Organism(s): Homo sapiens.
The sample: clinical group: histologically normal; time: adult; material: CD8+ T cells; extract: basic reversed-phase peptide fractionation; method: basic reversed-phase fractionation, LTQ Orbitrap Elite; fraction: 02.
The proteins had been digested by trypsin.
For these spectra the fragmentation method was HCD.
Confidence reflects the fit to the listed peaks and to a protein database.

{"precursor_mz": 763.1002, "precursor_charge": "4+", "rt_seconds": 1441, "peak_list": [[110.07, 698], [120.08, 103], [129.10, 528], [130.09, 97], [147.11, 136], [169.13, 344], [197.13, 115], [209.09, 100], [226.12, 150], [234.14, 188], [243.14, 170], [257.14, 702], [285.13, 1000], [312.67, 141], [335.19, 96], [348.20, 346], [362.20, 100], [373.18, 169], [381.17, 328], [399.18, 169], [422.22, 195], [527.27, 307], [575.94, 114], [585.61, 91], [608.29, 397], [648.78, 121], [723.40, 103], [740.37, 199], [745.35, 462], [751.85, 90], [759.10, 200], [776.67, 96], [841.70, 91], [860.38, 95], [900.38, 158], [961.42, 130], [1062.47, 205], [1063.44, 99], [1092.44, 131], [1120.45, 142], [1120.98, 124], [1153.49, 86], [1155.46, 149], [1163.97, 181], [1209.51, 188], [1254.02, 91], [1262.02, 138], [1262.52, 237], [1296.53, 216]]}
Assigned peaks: 285.13 b2 | 257.14 a2 | 110.07 Imm-H | 129.10 y1-H2O | 745.35 y7 | 608.29 y6 | 169.13 internal-PV-CO | 381.17 b3-H2O | 527.27 b4 | 1062.47 y10 | 422.22 y4 | 234.14 y2 | 243.14 internal-NK | 373.18 y7^2 | 399.18 b3 | 900.38 y16^2 | 312.67 b5^2 | 147.11 y1 | 961.42 y9 | 648.78 y12^2 | 197.13 internal-PV | 723.40 b6 | 120.08 Imm-F | 362.20 b6^2 | 130.09 y1-NH3 | 335.19 y3 | 860.38 y8
Peptide call: HFNKPVSGPSQAHDNHSFTTDHGESTSK (prob. 99%)
Mods: none
Precursor mass error: +0.2 ppm
Cleavages seen: 16 of 27
Organism: Homo sapiens
Observed mass: 3048.372 Da
Order not fixed by the main ion series: H1-F2, S7-A12, H13-H16, S17-F18, G23-E24